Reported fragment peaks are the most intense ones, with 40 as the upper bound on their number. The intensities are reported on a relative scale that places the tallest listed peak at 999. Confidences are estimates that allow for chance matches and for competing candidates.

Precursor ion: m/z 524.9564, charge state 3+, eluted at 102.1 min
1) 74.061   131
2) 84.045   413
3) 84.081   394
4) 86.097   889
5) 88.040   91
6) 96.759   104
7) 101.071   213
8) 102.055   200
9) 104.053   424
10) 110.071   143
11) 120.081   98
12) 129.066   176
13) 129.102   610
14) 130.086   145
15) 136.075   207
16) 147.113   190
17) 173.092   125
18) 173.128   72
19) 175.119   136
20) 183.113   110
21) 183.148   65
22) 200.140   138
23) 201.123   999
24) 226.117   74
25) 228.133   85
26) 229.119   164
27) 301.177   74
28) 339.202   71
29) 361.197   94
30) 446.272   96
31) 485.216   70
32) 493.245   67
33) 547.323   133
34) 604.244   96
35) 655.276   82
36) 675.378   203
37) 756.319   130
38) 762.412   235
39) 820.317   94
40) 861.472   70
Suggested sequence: MNKPIQVSGATGTLR (fairly high, 90%)
Formula: C66H117N21O21S; Monoisotopic mass: 1571.8454 Da; Intensity explained: 43%; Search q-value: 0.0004; Protein match: ATP-citrate synthase (TRIADDRAFT_22398, B3RQH9); Protein positions: 87-101
Fragment ions: 74.061 -> immonium T; 84.045 -> immonium Q-NH3; 84.081 -> immonium K-NH3; 86.097 -> immonium L/I; 101.071 -> immonium Q; 104.053 -> immonium M; 175.119 -> y1; 339.202 -> int PIQ; 446.272 -> y4; 547.323 -> y5; 675.378 -> y7; 762.412 -> y8; 861.472 -> y9

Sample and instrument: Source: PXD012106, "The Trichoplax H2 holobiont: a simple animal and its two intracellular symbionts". Biological source: Trichoplax sp. H2. Sample details: material: whole animals. Digestion enzyme: trypsin. Fragmentation: HCD; instrument: Q Exactive.